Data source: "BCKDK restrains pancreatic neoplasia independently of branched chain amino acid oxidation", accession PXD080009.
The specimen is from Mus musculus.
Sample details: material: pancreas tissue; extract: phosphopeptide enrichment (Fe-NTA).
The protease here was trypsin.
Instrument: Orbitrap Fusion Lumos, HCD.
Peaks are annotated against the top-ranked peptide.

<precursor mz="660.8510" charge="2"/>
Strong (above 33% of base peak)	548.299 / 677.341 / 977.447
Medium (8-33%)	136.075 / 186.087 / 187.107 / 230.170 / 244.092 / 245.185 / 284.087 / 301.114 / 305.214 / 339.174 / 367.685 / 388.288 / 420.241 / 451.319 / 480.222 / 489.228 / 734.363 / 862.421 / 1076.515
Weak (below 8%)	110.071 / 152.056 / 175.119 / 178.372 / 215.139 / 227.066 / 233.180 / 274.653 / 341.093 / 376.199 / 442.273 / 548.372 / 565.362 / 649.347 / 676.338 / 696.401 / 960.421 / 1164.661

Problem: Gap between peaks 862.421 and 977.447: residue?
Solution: Delta = 115.026; match: aspartate (D) (residue mass 115.027).

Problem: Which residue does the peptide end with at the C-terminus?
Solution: That is leucine or isoleucine (L/I).

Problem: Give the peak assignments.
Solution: 245.185 y2; 420.241 b1; 548.299 b2; 677.341 b3; 734.363 b4; 862.421 b5; 977.447 b6; 1076.515 b7; 960.421 b6-NH3; 649.347 a3; 186.087 int(GQ); 244.092 int(QD); 301.114 int(GQD); 305.214 whole tag

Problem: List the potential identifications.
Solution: {"[TMTpro]-DQEGQDVLL": "secure, 99%"}